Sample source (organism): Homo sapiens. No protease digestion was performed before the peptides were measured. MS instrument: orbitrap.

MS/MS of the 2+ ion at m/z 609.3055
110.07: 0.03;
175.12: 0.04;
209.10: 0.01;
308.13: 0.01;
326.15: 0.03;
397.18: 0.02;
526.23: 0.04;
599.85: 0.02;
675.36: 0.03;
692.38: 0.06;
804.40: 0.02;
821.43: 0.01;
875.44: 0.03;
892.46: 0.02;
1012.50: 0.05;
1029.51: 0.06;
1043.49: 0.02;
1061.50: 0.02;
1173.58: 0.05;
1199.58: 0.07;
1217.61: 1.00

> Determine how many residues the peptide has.
Peptide length = 10 residues.

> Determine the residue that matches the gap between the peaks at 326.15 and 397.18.
The gap equals 71.03 and corresponds to alanine (A), which has a residue mass of 71.04.

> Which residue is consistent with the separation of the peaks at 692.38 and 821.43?
The distance between the peaks is 129.05, which fits the residue mass of glutamate (E), 129.04.

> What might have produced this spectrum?
STHAEPYTRR (prob. 99%)

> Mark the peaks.
- 110.07: Imm-H
- 175.12: y1
- 308.13: b3-18
- 326.15: b3
- 397.18: b4
- 526.23: b5
- 675.36: y5-17
- 692.38: y5
- 804.40: y6-17
- 821.43: y6
- 875.44: y7-17
- 892.46: y7
- 1012.50: y8-17
- 1043.49: b9
- 1217.61: p

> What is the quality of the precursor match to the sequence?
Error +1.3 ppm vs. calculated m/z 609.3047.

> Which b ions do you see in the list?
b3, b4, b5 and b9.